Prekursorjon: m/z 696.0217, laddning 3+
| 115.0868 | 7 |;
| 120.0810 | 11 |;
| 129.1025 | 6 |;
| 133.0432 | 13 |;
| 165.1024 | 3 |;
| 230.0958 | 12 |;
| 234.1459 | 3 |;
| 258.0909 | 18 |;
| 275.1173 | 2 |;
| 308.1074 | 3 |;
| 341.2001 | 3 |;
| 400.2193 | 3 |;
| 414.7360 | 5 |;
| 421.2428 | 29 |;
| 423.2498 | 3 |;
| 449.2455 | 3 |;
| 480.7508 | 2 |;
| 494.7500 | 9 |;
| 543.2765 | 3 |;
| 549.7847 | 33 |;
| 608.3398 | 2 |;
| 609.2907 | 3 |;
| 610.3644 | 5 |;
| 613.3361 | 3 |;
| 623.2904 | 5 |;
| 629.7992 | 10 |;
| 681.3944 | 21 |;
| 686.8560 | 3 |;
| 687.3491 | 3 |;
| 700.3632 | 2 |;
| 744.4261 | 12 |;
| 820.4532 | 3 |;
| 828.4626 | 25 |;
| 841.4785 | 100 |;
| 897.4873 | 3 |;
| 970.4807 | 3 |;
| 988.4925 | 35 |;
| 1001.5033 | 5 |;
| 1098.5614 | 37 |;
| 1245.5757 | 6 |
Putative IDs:
1. KSPSPLAFC(cam)PC(cam)PPVNSISK [firm, 99%]
Formula: C92H148N24O27S2 | Calculated monoisotopic mass: 2085.0387 Da | Error: +2.2 ppm | Bonds covered: 9 of 18 | Measured neutral mass: 2085.043 Da | Order not fixed by the main ion series: K1-S4, P5-A7, P13-I17
Marked peaks:
120.0810: imm. F
129.1025: y1-H2O+
133.0432: imm. C(cam)
230.0958: int. C(cam)P-CO
234.1459: y2+
258.0909: int. C(cam)P
308.1074: int. FC(cam)
341.2001: b7++
400.2193: b4+
414.7360: b8++
421.2428: y8++
494.7500: b9++
543.2765: b10++
549.7847: y10++
608.3398: int. PPVNSI
613.3361: int. PSPLAF
623.2904: b11++
629.7992: y11++
681.3944: b7+
744.4261: y7+
828.4626: b8+
841.4785: y8+
970.4807: b18++
988.4925: b9+
1001.5033: y9+
1098.5614: y10+
1245.5757: b11+

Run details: The sample: run type: standard. Fragmented using HCD. Material: synthetic peptides.